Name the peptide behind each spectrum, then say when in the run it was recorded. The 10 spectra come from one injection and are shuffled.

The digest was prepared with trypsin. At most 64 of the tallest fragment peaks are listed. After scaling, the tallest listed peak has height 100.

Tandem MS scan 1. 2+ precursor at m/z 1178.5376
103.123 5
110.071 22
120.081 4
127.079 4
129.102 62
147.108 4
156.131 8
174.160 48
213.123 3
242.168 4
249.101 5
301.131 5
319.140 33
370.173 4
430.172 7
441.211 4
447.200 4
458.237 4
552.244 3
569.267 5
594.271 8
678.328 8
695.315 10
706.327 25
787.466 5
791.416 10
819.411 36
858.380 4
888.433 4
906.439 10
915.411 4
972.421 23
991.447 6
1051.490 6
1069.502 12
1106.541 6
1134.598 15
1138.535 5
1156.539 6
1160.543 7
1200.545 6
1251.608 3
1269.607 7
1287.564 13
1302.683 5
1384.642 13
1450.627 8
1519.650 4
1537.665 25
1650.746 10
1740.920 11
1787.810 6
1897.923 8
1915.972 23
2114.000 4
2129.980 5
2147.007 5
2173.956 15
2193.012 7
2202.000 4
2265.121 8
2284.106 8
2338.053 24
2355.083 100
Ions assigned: 319.140 is y2 +HY | 447.200 is y3 +Q | 594.271 is y4 +F | 695.315 is y5 +T | 858.380 is y6 +Y | 915.411 is y7 +G | 972.421 is y8 +G | 1200.545 is y10 +LD | 1287.564 is y11 +S | 1450.627 is y12 +Y | 1537.665 is y13 +S | 1650.746 is y14 +I | 1787.810 is y15 +H | 2202.000 is y19 | 370.173 is b4 | 441.211 is b5 +A | 569.267 is b6 +Q | 706.327 is b7 +H | 819.411 is b8 +I | 906.439 is b9 +S | 1069.502 is b10 +Y | 1156.539 is b11 +S | 1269.607 is b12 +L | 1384.642 is b13 +D | 301.131 is y2-H2O | 430.172 is y3-NH3 | 1519.650 is y13-H2O | 552.244 is b6-NH3 | 888.433 is b9-H2O | 1051.490 is b10-H2O | 1138.535 is b11-H2O | 1251.608 is b12-H2O | 678.328 is a7 | 791.416 is a8 | 110.071 is H immonium | 120.081 is F immonium
Likeliest peptide: GPSQAQHISYSLDGGYTFQHY (0.99)
RT: 35.3 min

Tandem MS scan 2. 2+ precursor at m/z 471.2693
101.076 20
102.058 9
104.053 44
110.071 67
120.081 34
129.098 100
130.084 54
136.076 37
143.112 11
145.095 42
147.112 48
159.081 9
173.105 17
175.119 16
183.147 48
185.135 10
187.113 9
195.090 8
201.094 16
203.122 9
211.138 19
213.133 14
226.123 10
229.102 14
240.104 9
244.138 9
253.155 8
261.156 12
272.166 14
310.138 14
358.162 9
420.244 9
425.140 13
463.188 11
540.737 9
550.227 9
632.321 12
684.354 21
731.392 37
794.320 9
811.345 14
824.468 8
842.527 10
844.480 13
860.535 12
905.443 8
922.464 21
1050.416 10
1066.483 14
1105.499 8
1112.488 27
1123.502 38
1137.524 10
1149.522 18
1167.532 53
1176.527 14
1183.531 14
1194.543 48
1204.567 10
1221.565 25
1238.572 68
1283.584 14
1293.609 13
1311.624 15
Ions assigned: 147.112 is y1 +K | 261.156 is y2 +N | 632.321 is y5 +EEI | 731.392 is y6 +V | 844.480 is y7 +I | 130.084 is y1-NH3 | 183.147 is a2
Likeliest peptide: PIVEEINK (0.99)
RT: 10.4 min

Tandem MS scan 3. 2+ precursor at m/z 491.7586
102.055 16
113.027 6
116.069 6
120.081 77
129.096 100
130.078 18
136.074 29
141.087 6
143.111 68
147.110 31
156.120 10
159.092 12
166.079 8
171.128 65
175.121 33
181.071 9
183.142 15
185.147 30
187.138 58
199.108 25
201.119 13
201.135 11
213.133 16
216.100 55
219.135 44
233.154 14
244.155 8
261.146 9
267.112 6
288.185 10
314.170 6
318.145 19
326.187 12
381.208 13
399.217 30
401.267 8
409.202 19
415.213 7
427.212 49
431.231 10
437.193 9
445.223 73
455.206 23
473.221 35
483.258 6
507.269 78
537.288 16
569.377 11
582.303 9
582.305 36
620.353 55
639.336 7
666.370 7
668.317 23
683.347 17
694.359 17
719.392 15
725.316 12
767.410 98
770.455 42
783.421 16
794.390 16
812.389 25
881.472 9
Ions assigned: 175.121 is y1 +R | 507.269 is y4 +FQG | 620.353 is y5 +L | 767.410 is y6 +F | 881.472 is y7 +N | 216.100 is b2 +TN | 483.258 is precursor-NH3²⁺ | 120.081 is F immonium
Likeliest peptide: TNFLFQGR (0.98)
RT: 30.1 min

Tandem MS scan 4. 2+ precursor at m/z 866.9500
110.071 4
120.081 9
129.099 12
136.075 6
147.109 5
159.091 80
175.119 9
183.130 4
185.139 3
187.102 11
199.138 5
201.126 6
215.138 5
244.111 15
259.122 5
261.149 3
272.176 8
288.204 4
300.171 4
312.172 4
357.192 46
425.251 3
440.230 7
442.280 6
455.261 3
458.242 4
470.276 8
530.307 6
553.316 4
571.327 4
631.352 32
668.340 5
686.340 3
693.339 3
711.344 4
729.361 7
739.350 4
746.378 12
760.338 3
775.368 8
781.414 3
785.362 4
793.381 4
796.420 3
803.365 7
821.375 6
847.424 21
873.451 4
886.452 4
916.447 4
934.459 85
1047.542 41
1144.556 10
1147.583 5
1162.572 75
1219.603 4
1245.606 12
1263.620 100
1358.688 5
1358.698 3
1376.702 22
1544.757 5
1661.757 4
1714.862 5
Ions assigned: 175.119 is y1 +R | 288.204 is y2 +L | 530.307 is y5 +GAN | 631.352 is y6 +T | 746.378 is y7 +D | 847.424 is y8 +T | 934.459 is y9 +S | 1047.542 is y10 +L | 1162.572 is y11 +N(deam) | 1263.620 is y12 +T | 1376.702 is y13 +L | 357.192 is b3 +LGW | 470.276 is b4 +L | 571.327 is b5 +T | 729.361 is y7-NH3 | 916.447 is y9-H2O | 1144.556 is y11-H2O | 1245.606 is y12-H2O | 1358.688 is y13-H2O | 1544.757 is y14-H2O | 553.316 is b5-H2O | 668.340 is b6-H2O | 781.414 is b7-H2O | 442.280 is a4 | 215.138 is int(LT) | 272.176 is int(WL-CO) | 300.171 is int(WL) | 458.242 is int(GWLT) | 159.091 is W immonium
Likeliest peptide: LGWLTN(deam)LSTDTGANLR (0.99)
RT: 57.5 min

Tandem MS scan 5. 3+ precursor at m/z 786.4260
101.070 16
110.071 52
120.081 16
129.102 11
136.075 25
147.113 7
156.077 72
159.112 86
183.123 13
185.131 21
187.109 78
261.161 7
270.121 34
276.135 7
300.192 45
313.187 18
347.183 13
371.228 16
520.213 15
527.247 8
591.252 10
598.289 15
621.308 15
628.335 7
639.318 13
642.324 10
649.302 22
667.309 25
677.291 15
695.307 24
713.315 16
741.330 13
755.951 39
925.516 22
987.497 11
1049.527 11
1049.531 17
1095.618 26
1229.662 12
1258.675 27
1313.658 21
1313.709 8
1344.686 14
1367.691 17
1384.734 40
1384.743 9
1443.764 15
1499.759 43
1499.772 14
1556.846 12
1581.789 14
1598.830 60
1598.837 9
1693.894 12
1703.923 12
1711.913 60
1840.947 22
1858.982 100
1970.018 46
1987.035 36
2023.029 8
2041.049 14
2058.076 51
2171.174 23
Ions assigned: 156.077 is y1 +H | 270.121 is y2 +N | 520.213 is y4 +SY | 591.252 is y5 +A | 987.497 is y9 | 1313.709 is y12 +GIR | 1384.734 is y13 +A | 1499.759 is y14 +D | 1598.830 is y15 +V | 1711.913 is y16 +L | 1858.982 is y17 +F | 1987.035 is y18 +Q | 2058.076 is y19 +A | 2171.174 is y20 +L | 187.109 is b2 +SV | 300.192 is b3 +L | 371.228 is b4 +A | 1367.691 is y13-NH3 | 1581.789 is y15-NH3 | 1693.894 is y16-H2O | 1840.947 is y17-H2O | 1970.018 is y18-NH3 | 2041.049 is y19-NH3 | 628.335 is b6-H2O | 159.112 is a2 | 261.161 is int(FL) | 276.135 is int(QF) | 313.187 is int(LAQ) | 101.070 is Q immonium | 110.071 is H immonium | 120.081 is F immonium | 136.075 is Y immonium
Likeliest peptide: SVLAQFLVDAGIRPVSIASYNH (0.99)
RT: 74.0 min

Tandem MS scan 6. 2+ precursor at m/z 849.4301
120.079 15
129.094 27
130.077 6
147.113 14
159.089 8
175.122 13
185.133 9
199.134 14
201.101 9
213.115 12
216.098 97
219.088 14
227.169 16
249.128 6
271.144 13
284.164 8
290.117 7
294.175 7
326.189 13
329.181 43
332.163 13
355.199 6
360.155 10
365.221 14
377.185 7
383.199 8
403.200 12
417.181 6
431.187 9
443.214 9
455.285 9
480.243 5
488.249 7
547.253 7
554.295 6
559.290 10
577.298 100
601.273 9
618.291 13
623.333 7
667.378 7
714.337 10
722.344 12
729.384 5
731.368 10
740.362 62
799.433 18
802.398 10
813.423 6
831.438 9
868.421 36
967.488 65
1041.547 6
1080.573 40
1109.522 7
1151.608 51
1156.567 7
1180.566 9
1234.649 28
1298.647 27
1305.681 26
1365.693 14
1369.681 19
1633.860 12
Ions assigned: 147.113 is y1 +K | 365.221 is y3 +FA | 480.243 is y4 +D | 577.298 is y5 +P | 740.362 is y6 +Y | 868.421 is y7 +Q | 967.488 is y8 +V | 1080.573 is y9 +L | 1151.608 is y10 +A | 1298.647 is y11 +M(ox) | 1369.681 is y12 +A | 216.098 is b2 +TN | 329.181 is b3 +L | 547.253 is b5 +AM(ox) | 618.291 is b6 +A | 731.368 is b7 +L | 559.290 is y5-H2O | 722.344 is y6-H2O | 1234.649 is y11-CH4SO | 1305.681 is y12-CH4SO | 554.295 is b6-CH4SO | 667.378 is b7-CH4SO | 813.423 is b8-NH3 | 290.117 is int(AM(ox)A) | 332.163 is int(LAM(ox)) | 360.155 is int(PDF) | 403.200 is int(LAM(ox)A) | 488.249 is int(VQYP) | 120.079 is F immonium
Likeliest peptide: TNLAM(ox)ALVQYPDFAK (0.99)
RT: 53.0 min

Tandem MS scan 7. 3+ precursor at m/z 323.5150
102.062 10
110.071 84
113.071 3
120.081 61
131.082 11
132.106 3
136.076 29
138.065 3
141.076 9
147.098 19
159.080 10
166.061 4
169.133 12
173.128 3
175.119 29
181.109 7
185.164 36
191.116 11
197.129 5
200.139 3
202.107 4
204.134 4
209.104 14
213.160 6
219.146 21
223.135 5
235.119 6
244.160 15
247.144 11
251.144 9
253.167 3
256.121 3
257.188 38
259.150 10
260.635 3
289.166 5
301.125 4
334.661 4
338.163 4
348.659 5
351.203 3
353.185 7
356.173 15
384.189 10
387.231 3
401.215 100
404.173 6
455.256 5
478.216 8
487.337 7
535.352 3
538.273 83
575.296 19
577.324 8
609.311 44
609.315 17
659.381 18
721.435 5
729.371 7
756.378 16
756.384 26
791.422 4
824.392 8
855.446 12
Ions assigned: 175.119 is y1 +R | 401.215 is y3 +PE | 538.273 is y4 +H | 609.311 is y5 +A | 756.378 is y6 +F | 855.446 is y7 +V | 213.160 is b2 +IV | 384.189 is y3-NH3 | 260.635 is y4-H2O²⁺ | 185.164 is a2 | 181.109 is int(AH-CO) | 209.104 is int(AH) | 235.119 is int(HP) | 247.144 is int(VF) | 356.173 is int(FAH) | 110.071 is H immonium | 120.081 is F immonium
Likeliest peptide: IVFAHPER (0.99)
RT: 7.0 min

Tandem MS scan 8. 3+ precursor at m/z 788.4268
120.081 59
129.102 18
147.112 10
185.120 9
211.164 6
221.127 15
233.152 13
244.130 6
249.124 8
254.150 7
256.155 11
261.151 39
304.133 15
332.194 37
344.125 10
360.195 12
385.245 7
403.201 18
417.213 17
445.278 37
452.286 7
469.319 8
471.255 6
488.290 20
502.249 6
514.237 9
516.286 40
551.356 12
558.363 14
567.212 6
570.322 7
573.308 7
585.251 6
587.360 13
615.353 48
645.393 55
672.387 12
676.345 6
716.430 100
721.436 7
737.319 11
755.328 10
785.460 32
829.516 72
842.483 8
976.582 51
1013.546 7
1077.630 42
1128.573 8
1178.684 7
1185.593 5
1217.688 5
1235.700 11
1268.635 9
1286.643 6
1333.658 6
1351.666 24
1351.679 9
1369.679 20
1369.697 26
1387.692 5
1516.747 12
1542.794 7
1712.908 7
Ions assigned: 147.112 is y1 +K | 332.194 is y3 +AN | 445.278 is y4 +L | 558.363 is y5 +I | 645.393 is y6 +S | 716.430 is y7 +A | 829.516 is y8 +L | 976.582 is y9 +F | 1077.630 is y10 +T | 1178.684 is y11 +T | 1235.700 is y12 +G | 403.201 is b4 | 516.286 is b5 +L | 615.353 is b6 +V | 785.460 is b8 +GL | 842.483 is b9 +G | 1013.546 is b11 +GN | 1128.573 is b12 +N(deam) | 1185.593 is b13 +G | 1286.643 is b14 +T | 1387.692 is b15 +T | 244.130 is y2-NH3 | 1217.688 is y12-H2O | 452.286 is b5-CH4SO | 551.356 is b6-CH4SO | 1268.635 is b14-H2O | 1369.679 is b15-H2O | 1516.747 is b16-H2O | 129.102 is a2 | 488.290 is a5 | 587.360 is a6 | 221.127 is int(TF-CO) | 249.124 is int(TF) | 304.133 is int(GVM(ox)) | 360.195 is int(VM(ox)L) | 385.245 is int(LASI) | 120.081 is F immonium
Likeliest peptide: VGVM(ox)LVGLGGNN(deam)GTTFLASILANK (0.90)
RT: 84.8 min

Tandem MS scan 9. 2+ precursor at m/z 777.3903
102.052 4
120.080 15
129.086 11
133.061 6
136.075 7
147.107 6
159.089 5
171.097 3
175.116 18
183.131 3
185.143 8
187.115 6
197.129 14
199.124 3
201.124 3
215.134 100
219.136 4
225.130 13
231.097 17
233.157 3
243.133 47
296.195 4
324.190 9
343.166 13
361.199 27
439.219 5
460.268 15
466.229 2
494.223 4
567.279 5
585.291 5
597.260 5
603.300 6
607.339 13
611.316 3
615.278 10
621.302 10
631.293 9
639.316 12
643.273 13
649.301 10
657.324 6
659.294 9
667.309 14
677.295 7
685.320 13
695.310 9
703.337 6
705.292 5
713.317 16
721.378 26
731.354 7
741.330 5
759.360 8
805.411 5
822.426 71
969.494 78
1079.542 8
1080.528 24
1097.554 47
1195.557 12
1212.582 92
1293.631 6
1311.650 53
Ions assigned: 361.199 is y2 +WR | 460.268 is y3 +V | 607.339 is y4 +F | 721.378 is y5 +N | 822.426 is y6 +T | 969.494 is y7 +F | 1097.554 is y8 +Q | 1212.582 is y9 +D | 1311.650 is y10 +V | 243.133 is b2 +EI | 585.291 is b5 +VDQ | 1079.542 is y8-H2O | 1080.528 is y8-NH3 | 1195.557 is y9-NH3 | 1293.631 is y10-H2O | 324.190 is b3-H2O | 439.219 is b4-H2O | 567.279 is b5-H2O | 120.080 is F immonium
Likeliest peptide: EIVDQFTNFVWR (0.99)
RT: 64.5 min

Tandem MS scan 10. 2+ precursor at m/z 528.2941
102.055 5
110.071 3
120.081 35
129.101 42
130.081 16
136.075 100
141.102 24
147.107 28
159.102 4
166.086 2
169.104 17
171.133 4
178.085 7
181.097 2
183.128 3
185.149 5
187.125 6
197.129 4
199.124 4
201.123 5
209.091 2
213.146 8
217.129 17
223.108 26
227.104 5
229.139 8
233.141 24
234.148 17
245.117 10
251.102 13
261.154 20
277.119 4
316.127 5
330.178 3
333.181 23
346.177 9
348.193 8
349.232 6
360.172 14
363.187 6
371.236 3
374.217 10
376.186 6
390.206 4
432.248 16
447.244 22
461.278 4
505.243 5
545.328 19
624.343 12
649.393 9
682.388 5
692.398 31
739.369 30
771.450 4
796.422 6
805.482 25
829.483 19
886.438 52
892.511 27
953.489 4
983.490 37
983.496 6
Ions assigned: 333.181 is y3 +ADK | 432.248 is y4 +V | 545.328 is y5 +L | 692.398 is y6 +F | 805.482 is y7 +L | 892.511 is y8 +S | 251.102 is b2 +YS | 624.343 is b5 +LFL | 129.101 is y1-H2O | 245.117 is y2-NH3 | 346.177 is b3-H2O | 223.108 is a2 | 348.193 is int(SLF) | 461.278 is int(SLFL) | 120.081 is F immonium | 136.075 is Y immonium
Likeliest peptide: YSLFLVADK (0.99)
RT: 47.5 min